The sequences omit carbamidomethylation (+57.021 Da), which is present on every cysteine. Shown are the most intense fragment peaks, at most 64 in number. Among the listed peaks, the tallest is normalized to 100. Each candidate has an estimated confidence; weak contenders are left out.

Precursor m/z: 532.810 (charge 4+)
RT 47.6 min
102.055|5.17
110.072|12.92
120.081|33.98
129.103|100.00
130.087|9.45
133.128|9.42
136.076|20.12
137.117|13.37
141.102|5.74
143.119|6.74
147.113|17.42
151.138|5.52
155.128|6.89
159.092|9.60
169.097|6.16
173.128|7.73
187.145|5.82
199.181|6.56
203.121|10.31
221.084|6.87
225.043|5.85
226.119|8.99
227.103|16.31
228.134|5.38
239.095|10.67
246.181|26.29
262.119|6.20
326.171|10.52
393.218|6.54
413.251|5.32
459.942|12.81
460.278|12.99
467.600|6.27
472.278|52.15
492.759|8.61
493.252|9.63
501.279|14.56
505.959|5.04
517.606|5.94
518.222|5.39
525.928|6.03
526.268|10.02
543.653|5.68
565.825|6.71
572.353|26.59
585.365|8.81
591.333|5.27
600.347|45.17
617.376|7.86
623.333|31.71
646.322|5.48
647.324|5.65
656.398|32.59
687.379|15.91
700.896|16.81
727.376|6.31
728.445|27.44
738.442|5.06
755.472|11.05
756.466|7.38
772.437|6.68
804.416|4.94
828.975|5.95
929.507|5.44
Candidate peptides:
* RVTSGVKPASFDKVAIPEVK: 0.99
Source protein: Serine/threonine-protein kinase WNK1 (WNK1, Q9H4A3)
Species: Homo sapiens
Precursor neutral mass: 2127.211 Da
Order not shown by the fragments: R1-T3, S4-G5, A9-F11, P17-E18
Marked peaks:
  102.055 Imm-E
  120.081 Imm-F
  129.103 y(1)-H2O
  130.087 y(1)-NH3
  141.102 internal PA-CO
  147.113 y(1)
  169.097 internal PA
  227.103 internal PE
  246.181 y(2)
  326.171 internal PEV
  413.251 b(8)++
  467.600 y(13)+++
  472.278 y(4)
  501.279 b(5)
  518.222 internal PASFD
  565.825 b(11)++
  572.353 a(6)
  585.365 y(5)
  591.333 y(17)+++
  600.347 b(6)
  623.333 b(12)++
  646.322 internal PASFDK
  656.398 y(6)
  687.379 b(13)++
  700.896 y(13)++
  728.445 b(7)
  738.442 y(7)-NH3
  755.472 y(7)
  772.437 b(15)++
  828.975 b(16)++

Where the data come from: Derived from Homo sapiens. Sample details: extract: whole proteome; method: triplex SILAC (light/medium/heavy), basic reversed-phase fractionation, Q Exactive; silac mix: light DMSO, medium lenalidomide 1 uM, heavy lenalidomide 10 uM; fraction: 11. The protease used was trypsin. The experiment used HCD for fragmentation.